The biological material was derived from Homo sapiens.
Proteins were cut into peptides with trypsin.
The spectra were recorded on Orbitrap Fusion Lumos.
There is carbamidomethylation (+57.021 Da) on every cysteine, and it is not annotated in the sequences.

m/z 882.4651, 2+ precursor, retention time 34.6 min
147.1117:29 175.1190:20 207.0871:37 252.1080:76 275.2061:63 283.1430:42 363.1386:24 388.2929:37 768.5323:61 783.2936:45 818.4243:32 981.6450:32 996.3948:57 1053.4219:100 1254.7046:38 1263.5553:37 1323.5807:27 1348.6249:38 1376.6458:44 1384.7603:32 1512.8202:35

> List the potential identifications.
1. HNEETGDNVGPLIIKK: 0.99

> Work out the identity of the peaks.
147.1117 = y1+, 252.1080 = b2+, 275.2061 = y2+, 363.1386 = b3-H2O+, 388.2929 = y3+, 768.5323 = y7+, 783.2936 = b7+, 981.6450 = y9+, 996.3948 = b9+, 1053.4219 = b10+, 1263.5553 = b12+, 1376.6458 = b13+, 1512.8202 = y14+

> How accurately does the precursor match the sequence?
That is an error of -3.2 ppm, since the calculated m/z is 882.4680.

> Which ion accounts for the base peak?
Assignment for m/z 1053.4219: b10+, i.e. the first 10 residues (HNEETGDNVG), charge 1+.

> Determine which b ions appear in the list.
b2, b7, b9, b10, b12 and b13.